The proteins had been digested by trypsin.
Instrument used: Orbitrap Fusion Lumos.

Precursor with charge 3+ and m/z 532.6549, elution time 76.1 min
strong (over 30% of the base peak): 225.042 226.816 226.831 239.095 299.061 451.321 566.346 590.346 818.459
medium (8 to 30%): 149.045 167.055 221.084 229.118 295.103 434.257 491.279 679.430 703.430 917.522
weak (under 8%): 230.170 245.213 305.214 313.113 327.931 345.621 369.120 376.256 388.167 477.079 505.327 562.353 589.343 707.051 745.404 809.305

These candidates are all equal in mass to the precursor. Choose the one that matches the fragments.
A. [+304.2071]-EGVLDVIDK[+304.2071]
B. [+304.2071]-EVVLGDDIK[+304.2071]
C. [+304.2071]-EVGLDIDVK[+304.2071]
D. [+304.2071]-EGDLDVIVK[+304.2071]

Answer: A
Number of matched b and y ions: 9 for A, 4 for B, 5 for C and 3 for D.

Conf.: almost certain
Interpreted peaks:
818.459 → b5
566.346 → y2
590.346 → b3
451.321 → y1
679.430 → y3
917.522 → b6
491.279 → b2
229.118 → int LD
703.430 → b4
434.257 → b1
562.353 → a3
305.214 → tag ion